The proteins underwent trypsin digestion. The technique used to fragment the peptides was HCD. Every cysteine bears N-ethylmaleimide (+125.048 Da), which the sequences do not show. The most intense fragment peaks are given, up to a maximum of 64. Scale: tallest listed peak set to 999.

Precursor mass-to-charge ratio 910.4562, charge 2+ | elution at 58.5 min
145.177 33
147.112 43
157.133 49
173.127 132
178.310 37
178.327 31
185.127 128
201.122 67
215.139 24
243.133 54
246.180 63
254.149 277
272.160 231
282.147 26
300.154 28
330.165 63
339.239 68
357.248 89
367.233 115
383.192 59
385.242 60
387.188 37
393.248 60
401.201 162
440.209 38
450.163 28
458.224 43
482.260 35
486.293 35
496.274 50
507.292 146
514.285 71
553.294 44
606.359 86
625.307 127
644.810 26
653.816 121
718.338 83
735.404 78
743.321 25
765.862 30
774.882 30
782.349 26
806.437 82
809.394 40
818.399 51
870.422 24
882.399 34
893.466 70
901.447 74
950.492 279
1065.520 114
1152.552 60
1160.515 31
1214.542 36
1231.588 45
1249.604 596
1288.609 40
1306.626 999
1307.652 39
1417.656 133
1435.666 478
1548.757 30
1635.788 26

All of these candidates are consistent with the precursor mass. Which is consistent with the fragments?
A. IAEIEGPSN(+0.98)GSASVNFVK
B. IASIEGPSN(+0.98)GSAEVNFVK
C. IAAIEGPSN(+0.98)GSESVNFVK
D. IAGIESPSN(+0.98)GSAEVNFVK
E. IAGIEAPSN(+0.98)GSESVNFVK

Best fit: B
The b and y ion matches total 9 for A, 27 for B, 9 for C, 18 for D and 9 for E.

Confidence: secure
Annotation:
y1 147.112
y2 246.180
y3 393.248
y4 507.292
y5 606.359
y6 735.404
y7 806.437
y8 893.466
y9 950.492
y10 1065.520
y11 1152.552
y12 1249.604
y12++ 625.307
y13 1306.626
y13++ 653.816
y14 1435.666
y14++ 718.338
y15 1548.757
y15++ 774.882
y16 1635.788
y16++ 818.399
b2 185.127
b3 272.160
b4 385.242
b5 514.285
b9 870.422
b13 1214.542
y12-H2O 1231.588
y13-H2O 1288.609
y13-H2O++ 644.810
y14-H2O 1417.656
y15-H2O++ 765.862
y16-H2O++ 809.394
b3-H2O 254.149
b4-H2O 367.233
b5-H2O 496.274
b6-H2O 553.294
a2 157.133
a4 357.248
a5 486.293
parent-H2O++ 901.447
int. SI-CO 173.127
int. SI 201.122
int. IE-CO 215.139
int. IE 243.133
int. IEG-H2O 282.147
int. IEG 300.154
int. SIE 330.165
int. SIEG 387.188
int. ASIE 401.201